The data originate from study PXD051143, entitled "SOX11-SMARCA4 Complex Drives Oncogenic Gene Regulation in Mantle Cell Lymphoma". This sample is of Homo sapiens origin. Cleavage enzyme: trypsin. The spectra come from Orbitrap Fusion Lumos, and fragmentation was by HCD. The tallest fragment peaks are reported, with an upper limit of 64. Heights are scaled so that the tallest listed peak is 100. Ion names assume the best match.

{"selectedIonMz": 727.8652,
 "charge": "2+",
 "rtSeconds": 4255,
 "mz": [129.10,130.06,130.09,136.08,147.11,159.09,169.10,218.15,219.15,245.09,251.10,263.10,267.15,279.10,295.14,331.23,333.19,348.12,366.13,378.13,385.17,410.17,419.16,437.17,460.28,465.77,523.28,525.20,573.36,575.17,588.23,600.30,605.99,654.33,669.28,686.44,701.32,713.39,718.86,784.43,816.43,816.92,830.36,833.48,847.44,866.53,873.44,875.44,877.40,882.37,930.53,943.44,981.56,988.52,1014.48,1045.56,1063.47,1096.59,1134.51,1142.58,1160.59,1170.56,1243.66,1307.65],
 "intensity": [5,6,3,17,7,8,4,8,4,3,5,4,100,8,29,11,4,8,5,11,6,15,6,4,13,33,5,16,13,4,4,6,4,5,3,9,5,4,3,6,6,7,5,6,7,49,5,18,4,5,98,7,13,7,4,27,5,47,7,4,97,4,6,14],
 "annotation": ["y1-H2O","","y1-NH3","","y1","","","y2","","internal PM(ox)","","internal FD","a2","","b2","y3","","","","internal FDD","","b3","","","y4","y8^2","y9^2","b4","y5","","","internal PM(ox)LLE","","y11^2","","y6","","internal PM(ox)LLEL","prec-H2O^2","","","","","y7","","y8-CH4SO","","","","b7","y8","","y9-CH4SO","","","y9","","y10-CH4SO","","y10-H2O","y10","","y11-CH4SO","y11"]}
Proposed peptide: FFDDPM(ox)LLELAK (99%)
Share of listed intensity explained: 77% | Cleavages seen: 11 of 11 | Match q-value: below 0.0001 | Protein match: 116 kDa U5 small nuclear ribonucleoprotein component (EFTUD2, Q15029) | Organism: Homo sapiens | Residues the ladder does not order: none